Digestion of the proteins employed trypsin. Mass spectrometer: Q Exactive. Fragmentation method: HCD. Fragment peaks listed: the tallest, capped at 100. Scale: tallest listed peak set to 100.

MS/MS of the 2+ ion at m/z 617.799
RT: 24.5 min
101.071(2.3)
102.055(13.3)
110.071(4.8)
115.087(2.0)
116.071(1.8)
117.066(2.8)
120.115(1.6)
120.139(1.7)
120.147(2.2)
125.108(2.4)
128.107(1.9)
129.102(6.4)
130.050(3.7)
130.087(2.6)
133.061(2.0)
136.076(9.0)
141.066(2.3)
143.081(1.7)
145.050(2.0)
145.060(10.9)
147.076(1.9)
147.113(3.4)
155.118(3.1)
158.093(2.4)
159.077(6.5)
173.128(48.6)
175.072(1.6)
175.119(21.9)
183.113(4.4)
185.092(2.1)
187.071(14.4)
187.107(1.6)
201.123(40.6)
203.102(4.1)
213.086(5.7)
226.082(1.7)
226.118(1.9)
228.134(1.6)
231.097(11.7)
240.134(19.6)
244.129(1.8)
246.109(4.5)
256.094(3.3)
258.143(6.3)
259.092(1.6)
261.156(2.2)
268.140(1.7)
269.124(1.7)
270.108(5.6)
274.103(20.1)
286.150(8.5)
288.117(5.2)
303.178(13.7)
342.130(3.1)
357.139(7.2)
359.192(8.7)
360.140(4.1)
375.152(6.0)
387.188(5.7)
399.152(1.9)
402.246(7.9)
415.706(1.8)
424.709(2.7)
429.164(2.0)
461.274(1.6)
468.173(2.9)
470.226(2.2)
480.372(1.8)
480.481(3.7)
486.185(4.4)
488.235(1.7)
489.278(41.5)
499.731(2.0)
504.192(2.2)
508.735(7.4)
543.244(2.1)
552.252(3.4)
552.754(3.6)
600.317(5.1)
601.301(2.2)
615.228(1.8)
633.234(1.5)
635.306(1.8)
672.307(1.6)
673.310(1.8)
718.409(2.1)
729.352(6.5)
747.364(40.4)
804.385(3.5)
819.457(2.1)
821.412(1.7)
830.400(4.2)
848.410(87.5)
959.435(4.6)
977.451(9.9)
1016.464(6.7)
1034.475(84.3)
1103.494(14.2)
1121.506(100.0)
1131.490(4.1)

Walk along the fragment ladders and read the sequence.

Precursor neutral mass is 1233.583 Da (m/z 617.799, charge state 2+).

y fragments, read from the C-terminus, starting with one water and one proton (19.018):
y1 175.119: +156.101 = R
y2 303.178: +128.059 = Q
y3 402.246: +99.068 = V
y4 489.278: +87.032 = S
y6 747.364: +258.086 = maybe E + E
y7 848.410: +101.046 = T
y8 977.451: +129.041 = E
y9 1034.475: +57.024 = G
y10 1121.506: +87.031 = S
Difference between MH+ and the last y ion: 113.08 = L/I

Starting from a proton (1.007), the b series reads from the N-terminus:
b2 201.123: +200.116 = tentatively L/I + S, or T + V, order unknown
b3 258.143: +57.020 = G
b4 387.188: +129.045 = E
b5 488.235: +101.047 = T

From these steps alone: LSGET[258.086]SVQR. Read L as L or I.

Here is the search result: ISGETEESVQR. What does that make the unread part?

EE weighs 258.085, for the gap of 258.086.
Whole peptide: calculated 1233.584 Da, measured 1233.583.

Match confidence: firm
Marked peaks: 101.07: imm(Q), 102.06: imm(E), 117.07: internal SG-CO, 145.06: internal SG, 158.09: y1-NH3, 159.08: internal GE-CO, 173.13: a2, 175.12: y1, 183.11: b2-H2O, 187.07: internal GE, 187.11: internal SV, 201.12: b2, 203.10: internal ET-CO, 213.09: internal ET-H2O, 228.13: internal VQ, 231.10: internal ET, 240.13: b3-H2O, 256.09: internal SGE-H2O, 258.14: b3, 259.09: internal EE, 270.11: internal GET-H2O, 274.10: internal SGE, 286.15: y2-NH3, 288.12: internal GET, 303.18: y2, 342.13: internal ETE-H2O, 359.19: a4, 360.14: internal ETE, 375.15: internal SGET, 387.19: b4, 402.25: y3, 415.71: y7-H2O^2+, 424.71: y7^2+, 470.23: b5-H2O, 488.24: b5, 489.28: y4, 508.74: y9-H2O^2+, 552.25: y10-H2O^2+, 552.75: y10-H2O^2+ isotope, 729.35: y6-H2O, 747.36: y6, 830.40: y7-H2O, 848.41: y7, 959.44: y8-H2O, 977.45: y8, 1016.46: y9-H2O, 1034.48: y9, 1103.49: y10-H2O, 1121.51: y10